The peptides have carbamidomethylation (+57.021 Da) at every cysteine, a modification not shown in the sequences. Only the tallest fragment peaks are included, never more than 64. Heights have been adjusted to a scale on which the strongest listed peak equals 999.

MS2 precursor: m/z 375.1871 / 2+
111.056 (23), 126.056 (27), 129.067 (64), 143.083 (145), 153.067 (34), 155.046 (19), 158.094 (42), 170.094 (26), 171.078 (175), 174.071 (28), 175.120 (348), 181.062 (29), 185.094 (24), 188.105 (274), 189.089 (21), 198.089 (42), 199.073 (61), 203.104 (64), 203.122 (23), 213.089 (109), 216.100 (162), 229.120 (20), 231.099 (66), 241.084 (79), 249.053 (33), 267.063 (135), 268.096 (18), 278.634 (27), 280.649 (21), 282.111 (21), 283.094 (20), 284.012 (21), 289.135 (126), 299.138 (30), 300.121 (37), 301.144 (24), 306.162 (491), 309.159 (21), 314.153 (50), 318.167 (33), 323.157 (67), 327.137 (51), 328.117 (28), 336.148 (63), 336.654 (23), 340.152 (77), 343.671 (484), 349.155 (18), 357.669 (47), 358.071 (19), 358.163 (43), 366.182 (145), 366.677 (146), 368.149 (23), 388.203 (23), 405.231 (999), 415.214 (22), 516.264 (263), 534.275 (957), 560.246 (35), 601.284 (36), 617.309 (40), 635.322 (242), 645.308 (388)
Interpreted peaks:
- y1, 175.120
- y2, 306.162
- y3, 405.231
- y4, 534.275
- y5, 635.322
- y5 2+, 318.167
- b2, 216.100
- y1-NH3, 158.094
- y2-NH3, 289.135
- y3-NH3, 388.203
- y4-H2O, 516.264
- y5-H2O, 617.309
- y5-H2O 2+, 309.159
- b2-H2O, 198.089
- b2-NH3, 199.073
- b3-NH3, 328.117
- a2, 188.105
- precursor-H2O 2+, 366.182
- precursor-NH3 2+, 366.677
- internal-TE-CO, 203.104
- internal-TE-H2O, 213.089
- internal-EV, 229.120
- internal-TE, 231.099
Candidate sequences:
1) NTEVMR | very strong
Modifications: none
Backbone bonds with an ion: 5 of 5

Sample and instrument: Sample source (organism): Homo sapiens. The digestion used trypsin. Dissociation method: HCD.